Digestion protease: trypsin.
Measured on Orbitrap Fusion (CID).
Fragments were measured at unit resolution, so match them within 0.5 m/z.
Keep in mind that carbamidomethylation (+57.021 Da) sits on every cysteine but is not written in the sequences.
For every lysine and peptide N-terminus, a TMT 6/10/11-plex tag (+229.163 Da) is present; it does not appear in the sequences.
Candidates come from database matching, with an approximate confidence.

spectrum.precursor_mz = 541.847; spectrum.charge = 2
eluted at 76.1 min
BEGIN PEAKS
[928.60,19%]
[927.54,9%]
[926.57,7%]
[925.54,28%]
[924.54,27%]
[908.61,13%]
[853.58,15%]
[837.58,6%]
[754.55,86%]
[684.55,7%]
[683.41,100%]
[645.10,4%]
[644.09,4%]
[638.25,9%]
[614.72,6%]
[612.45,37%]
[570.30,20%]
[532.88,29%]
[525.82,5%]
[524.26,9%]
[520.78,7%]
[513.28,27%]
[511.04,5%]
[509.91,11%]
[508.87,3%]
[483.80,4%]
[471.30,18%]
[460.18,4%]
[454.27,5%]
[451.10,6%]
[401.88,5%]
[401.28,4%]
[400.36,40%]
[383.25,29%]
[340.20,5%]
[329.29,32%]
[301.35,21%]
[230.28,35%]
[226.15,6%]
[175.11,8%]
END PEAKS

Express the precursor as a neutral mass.
Take the m/z, subtract 1.00728, multiply what remains by 2, and you get 1081.679 Da.

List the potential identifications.
VALVAPGAR [secure]

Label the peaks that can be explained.
175.11: y1
301.35: a1
329.29: b1
383.25: y4-17 or b2-17
400.36: b2 or y4
454.27: y5-17
471.30: y5
513.28: b3
532.88: p-18(2+)
570.30: y6
612.45: b4
683.41: y7
684.55: y7 M+1
754.55: y8
837.58: b7
908.61: b8

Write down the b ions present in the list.
b1, b3, b4, b7 and b8.

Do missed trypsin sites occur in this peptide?
No.